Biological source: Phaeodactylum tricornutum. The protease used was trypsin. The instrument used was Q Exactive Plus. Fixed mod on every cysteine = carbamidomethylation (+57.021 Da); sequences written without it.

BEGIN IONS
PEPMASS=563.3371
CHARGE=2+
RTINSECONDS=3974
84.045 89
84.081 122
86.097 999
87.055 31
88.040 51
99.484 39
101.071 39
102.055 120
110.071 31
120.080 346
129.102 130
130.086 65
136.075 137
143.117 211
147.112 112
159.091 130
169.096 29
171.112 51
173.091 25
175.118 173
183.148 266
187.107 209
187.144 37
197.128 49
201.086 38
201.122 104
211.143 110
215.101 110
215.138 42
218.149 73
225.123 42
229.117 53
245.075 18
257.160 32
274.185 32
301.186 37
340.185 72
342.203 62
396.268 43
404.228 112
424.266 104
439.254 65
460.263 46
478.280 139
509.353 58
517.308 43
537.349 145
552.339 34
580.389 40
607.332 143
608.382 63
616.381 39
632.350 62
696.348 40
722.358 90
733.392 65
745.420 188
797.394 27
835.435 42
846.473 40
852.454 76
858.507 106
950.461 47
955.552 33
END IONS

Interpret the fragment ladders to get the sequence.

Precursor record: m/z 563.3371 | charge 2+ | neutral mass 1124.660 Da.

y-ion ladder, read starting at the C-terminus, from H2O plus a proton (19.018):
y1 147.112: +128.094 = K
y2 218.149: +71.037 = A
y3 404.228: +186.079 = W
y4 517.308: +113.080 = L/I
y5 616.381: +99.073 = V
y6 745.420: +129.039 = E
y7 858.507: +113.087 = L/I
y8 955.552: +97.045 = P
Last y ion to MH+: 170.11 = a gap that fits A + V, or G + L/I (order open)

Combined: <170.11>PLEVLWAK. These steps give only the mass of each gap. Mass does not tell L from I, so L stands for either.

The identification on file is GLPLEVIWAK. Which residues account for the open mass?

170.11: GL, 170.106 by calculation
Whole peptide: calculated 1124.659 Da, measured 1124.660.

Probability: 0.99
Explained peaks: 147.11 -> y1 | 218.15 -> y2 | 404.23 -> y3 | 517.31 -> y4 | 616.38 -> y5 | 745.42 -> y6 | 858.51 -> y7 | 955.55 -> y8 | 478.28 -> y8²⁺ | 171.11 -> b2 | 129.10 -> y1-H2O | 130.09 -> y1-NH3 | 201.12 -> y2-NH3 | 143.12 -> a2 | 340.19 -> internal PLE | 342.20 -> internal LEV | 439.25 -> internal PLEV | 552.34 -> internal PLEVI | 84.05 -> imm(E-H2O) | 84.08 -> imm(K-NH3) | 86.10 -> imm(L/I) | 102.06 -> imm(E) | 159.09 -> imm(W)